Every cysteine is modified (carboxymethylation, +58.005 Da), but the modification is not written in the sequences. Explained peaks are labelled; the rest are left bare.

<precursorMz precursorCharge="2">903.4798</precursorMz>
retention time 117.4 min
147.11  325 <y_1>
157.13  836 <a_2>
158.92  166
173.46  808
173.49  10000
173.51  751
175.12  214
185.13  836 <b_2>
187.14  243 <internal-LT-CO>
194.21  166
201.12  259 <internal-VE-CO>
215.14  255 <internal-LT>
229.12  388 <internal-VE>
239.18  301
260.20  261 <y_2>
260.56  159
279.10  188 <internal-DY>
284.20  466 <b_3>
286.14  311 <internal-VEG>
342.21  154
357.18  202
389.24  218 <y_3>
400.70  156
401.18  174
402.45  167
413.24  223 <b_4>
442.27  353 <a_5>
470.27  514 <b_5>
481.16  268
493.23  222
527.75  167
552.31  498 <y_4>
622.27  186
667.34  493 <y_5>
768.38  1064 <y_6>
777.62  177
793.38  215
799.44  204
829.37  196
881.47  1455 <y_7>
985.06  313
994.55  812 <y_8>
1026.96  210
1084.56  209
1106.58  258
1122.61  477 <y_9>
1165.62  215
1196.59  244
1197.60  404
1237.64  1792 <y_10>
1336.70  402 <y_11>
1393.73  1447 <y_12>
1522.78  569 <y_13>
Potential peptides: {"ALVEGVDQLLTDYEIK": "99%"}
Share of listed intensity explained: 46%

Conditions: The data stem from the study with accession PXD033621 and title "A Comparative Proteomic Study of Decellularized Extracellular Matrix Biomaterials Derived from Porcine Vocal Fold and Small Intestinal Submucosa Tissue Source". Sample origin: Sus scrofa. Experimental condition: material: vocal fold; treatment: native (not decellularized). Digestion: trypsin. Spectra from Orbitrap Fusion.